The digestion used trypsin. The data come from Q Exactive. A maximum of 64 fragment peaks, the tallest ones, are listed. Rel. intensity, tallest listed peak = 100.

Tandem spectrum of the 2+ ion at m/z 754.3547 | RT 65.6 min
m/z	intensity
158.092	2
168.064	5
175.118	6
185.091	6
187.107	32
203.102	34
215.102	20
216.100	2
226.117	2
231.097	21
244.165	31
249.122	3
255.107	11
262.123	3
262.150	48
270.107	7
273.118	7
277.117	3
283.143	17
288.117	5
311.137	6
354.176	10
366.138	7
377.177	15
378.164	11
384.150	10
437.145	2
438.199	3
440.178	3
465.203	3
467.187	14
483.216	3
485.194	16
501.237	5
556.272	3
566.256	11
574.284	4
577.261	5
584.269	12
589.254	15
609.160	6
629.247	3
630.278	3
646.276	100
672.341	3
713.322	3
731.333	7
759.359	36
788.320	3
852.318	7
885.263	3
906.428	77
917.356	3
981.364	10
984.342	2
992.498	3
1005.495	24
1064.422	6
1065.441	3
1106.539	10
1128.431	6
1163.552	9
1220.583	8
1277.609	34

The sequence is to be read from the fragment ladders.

The precursor has m/z 754.3547 and charge 2+, which gives a neutral mass of 1506.695 Da.

y series read C-terminus first; origin at water plus a proton (19.018):
y1 175.118: +156.100 = R
y2 262.150: +87.032 = S
y3 377.177: +115.027 = D
y5 589.254: +212.077 = a gap that could be D + P
y6 646.276: +57.022 = G
y7 759.359: +113.083 = L/I
y8 906.428: +147.069 = F
y9 1005.495: +99.067 = V
y10 1106.539: +101.044 = T
y(n) 1220.583: +114.044 = a gap consistent with N, or G + G
y(n) 1277.609: +57.026 = G
Gap between the last y ion and the whole peptide (MH+): 230.09 = a gap that could be E + T, or M + V

b series (read from the N-terminus; start 1.007, a proton):
b2 231.097: +230.090 = a gap that could be E + T, or M + V
b3 288.117: +57.020 = G

These singly charged ions give only part of the sequence: [230.090]G[114.044]TVFLG[212.077]DSR. Leu and Ile weigh the same, so both are written L.

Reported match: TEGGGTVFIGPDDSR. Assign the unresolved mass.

Gap 230.090 -> TE (230.090)
Gap 114.044 -> GG (114.043)
Gap 212.077 -> PD (212.080)
Calculated mass 1506.695 Da; observed 1506.695 Da.

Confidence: secure, 99%
Annotation:
| m/z | ion |
|---|---|
| 175.118 | y1 |
| 262.150 | y2 |
| 377.177 | y3 |
| 589.254 | y5 |
| 646.276 | y6 |
| 759.359 | y7 |
| 906.428 | y8 |
| 1005.495 | y9 |
| 1106.539 | y10 |
| 1220.583 | y12 |
| 1277.609 | y13 |
| 231.097 | b2 |
| 288.117 | b3 |
| 158.092 | y1-NH3 |
| 629.247 | y6-NH3 |
| 270.107 | b3-H2O |
| 384.150 | b5-H2O |
| 485.194 | b6-H2O |
| 584.269 | b7-H2O |
| 731.333 | b8-H2O |
| 203.102 | a2 |
| 273.118 | GGGT internal |